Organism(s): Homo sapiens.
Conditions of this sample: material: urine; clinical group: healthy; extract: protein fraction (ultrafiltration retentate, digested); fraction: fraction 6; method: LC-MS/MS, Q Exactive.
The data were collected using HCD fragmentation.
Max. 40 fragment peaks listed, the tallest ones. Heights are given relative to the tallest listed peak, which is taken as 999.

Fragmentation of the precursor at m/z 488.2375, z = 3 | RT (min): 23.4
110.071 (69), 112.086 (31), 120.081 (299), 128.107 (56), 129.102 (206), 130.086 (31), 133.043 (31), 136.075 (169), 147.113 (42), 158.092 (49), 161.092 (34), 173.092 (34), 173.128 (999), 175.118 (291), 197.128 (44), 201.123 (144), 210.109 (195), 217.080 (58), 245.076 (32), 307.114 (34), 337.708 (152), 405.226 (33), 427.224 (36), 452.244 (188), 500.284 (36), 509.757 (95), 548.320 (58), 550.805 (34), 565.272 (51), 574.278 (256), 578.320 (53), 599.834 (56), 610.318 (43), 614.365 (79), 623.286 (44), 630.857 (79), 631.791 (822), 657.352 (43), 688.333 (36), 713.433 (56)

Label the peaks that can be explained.
173.128,a2
631.791,y10 2+
175.118,y1
574.278,y9 2+
452.244,y7 2+
337.708,y5 2+
201.123,b2
509.757,y8 2+
217.080,internal-DE-CO
565.272,y9-H2O 2+
158.092,y1-NH3
688.333,y11 2+
405.226,y3
245.076,internal-DE
112.086,immonium R-NH3

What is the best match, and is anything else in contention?
SLDEDNDRLMVR (99%)

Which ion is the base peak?
The m/z 173.128 peak is a2, meaning the first 2 residues (SL), charge 1+, minus CO.

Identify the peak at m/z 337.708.
m/z 337.708 is assigned as y5 2+, that is, the last 5 residues (RLMVR), charge 2+.

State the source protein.
Seizure 6-like protein 2 (SEZ6L2, Q6UXD5), residues 396 to 407.